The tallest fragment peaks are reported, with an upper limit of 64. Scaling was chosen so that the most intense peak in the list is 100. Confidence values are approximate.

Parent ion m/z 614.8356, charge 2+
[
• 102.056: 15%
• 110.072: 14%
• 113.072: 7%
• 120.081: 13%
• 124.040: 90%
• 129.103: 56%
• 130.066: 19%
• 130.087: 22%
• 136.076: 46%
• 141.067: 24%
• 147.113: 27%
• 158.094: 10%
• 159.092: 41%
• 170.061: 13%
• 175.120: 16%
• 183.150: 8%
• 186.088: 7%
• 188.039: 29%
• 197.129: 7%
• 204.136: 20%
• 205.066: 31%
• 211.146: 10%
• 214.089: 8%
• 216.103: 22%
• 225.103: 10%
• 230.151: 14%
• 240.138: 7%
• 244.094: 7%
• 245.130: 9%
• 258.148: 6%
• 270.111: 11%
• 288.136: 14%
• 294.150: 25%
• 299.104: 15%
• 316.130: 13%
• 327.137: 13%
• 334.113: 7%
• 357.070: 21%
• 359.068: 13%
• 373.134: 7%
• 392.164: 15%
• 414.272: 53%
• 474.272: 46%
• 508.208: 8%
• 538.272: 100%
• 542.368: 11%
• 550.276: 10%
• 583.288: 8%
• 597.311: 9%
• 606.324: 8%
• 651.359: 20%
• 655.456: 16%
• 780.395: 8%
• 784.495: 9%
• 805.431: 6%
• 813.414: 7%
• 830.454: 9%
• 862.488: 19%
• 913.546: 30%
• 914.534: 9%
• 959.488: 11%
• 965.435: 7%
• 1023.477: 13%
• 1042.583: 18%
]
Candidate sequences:
* WEEELKPLGK (confidence 99%)
Modified residues: none
Monoisotopic mass: 1227.6499 Da
Precursor mass error: +5.5 ppm
Matched intensity: 29%
Organism: Saccharomyces cerevisiae
Order not shown by the fragments: P7-L8
Ion assignments:
147.11 → y1
204.14 → y2
414.27 → y4
542.37 → y5
655.46 → y6
784.50 → y7
913.55 → y8
1042.58 → y9
316.13 → b2
129.10 → y1-18
130.09 → y1-17
288.14 → a2
606.32 → parent-17^2
102.06 → immonium E
159.09 → immonium W

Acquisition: Species of origin: Saccharomyces cerevisiae. Experimental condition: material: mitochondria; genotype: wild type; method: Orbitrap Exploris 480, DDA positive mode. Enzyme used for proteolysis: trypsin. Ion dissociation was performed by HCD.